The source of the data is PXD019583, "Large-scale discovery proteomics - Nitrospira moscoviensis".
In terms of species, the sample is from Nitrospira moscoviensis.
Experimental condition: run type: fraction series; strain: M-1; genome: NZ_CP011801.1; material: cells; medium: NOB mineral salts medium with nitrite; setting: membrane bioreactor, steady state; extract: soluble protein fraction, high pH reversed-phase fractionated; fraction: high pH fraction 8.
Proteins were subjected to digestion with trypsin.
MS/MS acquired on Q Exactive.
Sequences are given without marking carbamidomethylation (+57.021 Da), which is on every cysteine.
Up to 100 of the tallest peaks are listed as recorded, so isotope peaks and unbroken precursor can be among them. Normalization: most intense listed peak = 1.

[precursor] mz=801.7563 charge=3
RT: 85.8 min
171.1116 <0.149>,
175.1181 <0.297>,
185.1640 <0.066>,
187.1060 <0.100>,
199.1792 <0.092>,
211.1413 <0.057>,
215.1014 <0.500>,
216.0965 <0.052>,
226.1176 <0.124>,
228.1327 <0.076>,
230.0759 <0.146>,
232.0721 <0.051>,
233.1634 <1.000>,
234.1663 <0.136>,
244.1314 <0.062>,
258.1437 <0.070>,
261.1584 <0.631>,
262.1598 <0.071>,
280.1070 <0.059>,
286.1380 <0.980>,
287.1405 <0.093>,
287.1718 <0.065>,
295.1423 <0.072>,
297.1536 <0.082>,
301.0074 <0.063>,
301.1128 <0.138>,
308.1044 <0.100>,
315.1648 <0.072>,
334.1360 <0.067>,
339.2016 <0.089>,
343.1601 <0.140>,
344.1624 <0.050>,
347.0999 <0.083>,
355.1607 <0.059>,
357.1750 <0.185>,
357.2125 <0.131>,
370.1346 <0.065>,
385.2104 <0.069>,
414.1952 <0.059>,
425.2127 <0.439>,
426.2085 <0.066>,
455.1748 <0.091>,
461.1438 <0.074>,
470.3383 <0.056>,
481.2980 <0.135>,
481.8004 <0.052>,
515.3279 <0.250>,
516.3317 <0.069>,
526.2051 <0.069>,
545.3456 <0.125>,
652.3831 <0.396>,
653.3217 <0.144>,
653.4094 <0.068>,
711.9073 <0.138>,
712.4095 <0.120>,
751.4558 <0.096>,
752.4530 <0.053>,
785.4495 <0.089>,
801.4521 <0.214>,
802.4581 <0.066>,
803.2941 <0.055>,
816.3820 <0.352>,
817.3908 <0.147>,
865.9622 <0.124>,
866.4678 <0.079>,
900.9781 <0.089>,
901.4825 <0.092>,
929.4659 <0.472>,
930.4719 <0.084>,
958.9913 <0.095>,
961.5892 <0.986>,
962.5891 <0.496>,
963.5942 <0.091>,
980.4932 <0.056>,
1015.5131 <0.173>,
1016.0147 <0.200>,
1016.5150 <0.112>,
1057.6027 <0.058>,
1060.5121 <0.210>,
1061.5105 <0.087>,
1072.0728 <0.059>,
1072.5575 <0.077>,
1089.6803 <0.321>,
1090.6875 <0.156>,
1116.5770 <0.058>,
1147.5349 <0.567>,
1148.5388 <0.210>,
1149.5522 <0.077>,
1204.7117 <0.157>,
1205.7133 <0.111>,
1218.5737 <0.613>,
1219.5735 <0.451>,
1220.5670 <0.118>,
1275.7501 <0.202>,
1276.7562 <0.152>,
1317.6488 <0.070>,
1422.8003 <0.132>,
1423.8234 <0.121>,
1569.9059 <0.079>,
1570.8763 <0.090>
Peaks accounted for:
175.1181	y(1)
515.3279	y(5)
652.3831	y(6)
751.4558	y(7)
961.5892	y(9)
481.2980	y(9)++
1089.6803	y(10)
545.3456	y(10)++
1204.7117	y(11)
1275.7501	y(12)
1422.8003	y(13)
711.9073	y(13)++
1569.9059	y(14)
785.4495	y(14)++
900.9781	y(16)++
1015.5131	y(18)++
261.1584	b(2)
233.1634	a(2)
171.1116	int GI
211.1413	int PL
228.1327	int IN
230.0759	int ND
232.0721	int AC
295.1423	int FF
301.1128	int NDA
308.1044	int CF
315.1648	int ADK
334.1360	int FAD
343.1601	int IND
347.0999	int DAC
414.1952	int INDA
455.1748	int CFF
461.1438	int NDAC
234.1663	a(2) isotope
262.1598	b(2) isotope
344.1624	int IND isotope
481.8004	y(9)++ isotope
516.3317	y(5) isotope
712.4095	y(13)++ isotope
752.4530	y(7) isotope
901.4825	y(16)++ isotope
962.5891	y(9) isotope
963.5942	y(9) 2nd isotope
1016.0147	y(18)++ isotope
1016.5150	y(18)++ 2nd isotope
1090.6875	y(10) isotope
1205.7133	y(11) isotope
1276.7562	y(12) isotope
Leading candidate: FLINDACFFADKPLVHGGILR - confident
PTMs: only the fixed ones
Theoretical neutral mass: 2402.2569 Da
Precursor mass error: -4.1 ppm
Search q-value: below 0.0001
Protein: Molybdopterin-synthase adenylyltransferase (thiF, A0A0K2GCY6)
Residues whose order the peaks leave open: F1-L2, N4-D5, A6-C7, P13-L14, G17-L20
Further peaks fit a co-eluting peptide: VDAVASMLYLDYSR (2+), giving b(2) 215.1014, b(3) 286.1380, y(3) 425.2127, y(5) 653.3217, y(6) 816.3820, y(7) 929.4659, y(8) 1060.5121, y(9) 1147.5349, y(10) 1218.5737, y(11) 1317.6488